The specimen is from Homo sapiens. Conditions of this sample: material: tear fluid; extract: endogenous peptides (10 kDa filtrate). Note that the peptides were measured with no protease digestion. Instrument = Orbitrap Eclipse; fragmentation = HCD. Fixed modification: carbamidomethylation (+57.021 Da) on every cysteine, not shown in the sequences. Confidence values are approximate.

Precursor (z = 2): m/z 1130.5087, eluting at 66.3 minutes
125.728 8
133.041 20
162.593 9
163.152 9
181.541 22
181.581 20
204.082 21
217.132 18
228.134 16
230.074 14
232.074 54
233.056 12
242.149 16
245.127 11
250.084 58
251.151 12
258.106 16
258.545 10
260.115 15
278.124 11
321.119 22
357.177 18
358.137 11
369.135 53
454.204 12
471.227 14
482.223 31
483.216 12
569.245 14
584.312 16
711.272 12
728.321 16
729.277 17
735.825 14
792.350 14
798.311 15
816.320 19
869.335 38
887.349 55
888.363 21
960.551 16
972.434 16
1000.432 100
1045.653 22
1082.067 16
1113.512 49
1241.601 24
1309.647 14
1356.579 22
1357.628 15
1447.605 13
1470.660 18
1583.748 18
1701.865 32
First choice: ACHLSCSALLQDNIADAVACA
Confidence: almost certain
Not ruled out: -
Explained intensity: 66%; Bonds covered: 15 of 20; From protein: Lysozyme C (LYZ, P61626); Protein positions: 94-114; Measured neutral mass: 2259.003 Da; Stretches of unproven order: A1-C2, A15-V18, C20-A21
Explained peaks:
250.084	y2
321.119	y3
232.074	b2
369.135	b3
482.223	b4
569.245	b5
729.277	b6
816.320	b7
887.349	b8
1000.432	b9
1113.512	b10
1241.601	b11
1356.579	b12
1470.660	b13
735.825	b13^2
1583.748	b14
711.272	b6-18
798.311	b7-18
869.335	b8-18
204.082	a2
972.434	a9
228.134	int(NI)
242.149	int(LQ)
251.151	int(HL)
258.106	int(ADA)
357.177	int(LQD)
358.137	int(QDN)
133.041	imm. C(cam)